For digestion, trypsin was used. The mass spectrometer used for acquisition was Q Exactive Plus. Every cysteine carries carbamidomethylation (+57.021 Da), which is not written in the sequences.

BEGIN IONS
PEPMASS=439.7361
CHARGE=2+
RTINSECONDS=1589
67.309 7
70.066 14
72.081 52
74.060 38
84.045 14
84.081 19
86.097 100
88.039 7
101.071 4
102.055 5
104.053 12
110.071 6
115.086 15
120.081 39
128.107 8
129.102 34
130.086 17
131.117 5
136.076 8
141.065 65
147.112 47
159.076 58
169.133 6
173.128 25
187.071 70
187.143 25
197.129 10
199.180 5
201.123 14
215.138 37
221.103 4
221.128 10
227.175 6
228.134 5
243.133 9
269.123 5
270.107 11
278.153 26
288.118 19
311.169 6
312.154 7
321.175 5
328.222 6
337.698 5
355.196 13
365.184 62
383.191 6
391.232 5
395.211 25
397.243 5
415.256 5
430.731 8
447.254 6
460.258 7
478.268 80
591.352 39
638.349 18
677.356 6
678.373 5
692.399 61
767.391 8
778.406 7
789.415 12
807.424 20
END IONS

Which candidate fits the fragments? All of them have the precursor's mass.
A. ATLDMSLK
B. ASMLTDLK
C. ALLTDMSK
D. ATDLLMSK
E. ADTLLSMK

Choice E (ADTLLSMK). Counting the matched b and y ions gives 3 for A, 3 for B, 3 for C, 6 for D and 9 for E.

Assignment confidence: confident
Peaks accounted for: T immonium = 74.060; K-NH3 immonium = 84.081; L/I immonium = 86.097; D immonium = 88.039; M immonium = 104.053; y1-H2O = 129.102; y1-NH3 = 130.086; y1 = 147.112; a2 = 159.076; int LS-CO = 173.128; b2 = 187.071; int TL-CO = 187.143; int TL-H2O = 197.129; int LL-CO = 199.180; int LS = 201.123; int TL = 215.138; int LL = 227.175; b3-H2O = 270.107; y2 = 278.153; b3 = 288.118; int TLL = 328.222; y6-H2O++ = 337.698; y3 = 365.184; b4-H2O = 383.191; y7-H2O++ = 395.211; int TLLS = 415.256; precursor-H2O++ = 430.731; y4-H2O = 460.258; y4 = 478.268; y5 = 591.352; y6 = 692.399; y7-H2O = 789.415; y7 = 807.424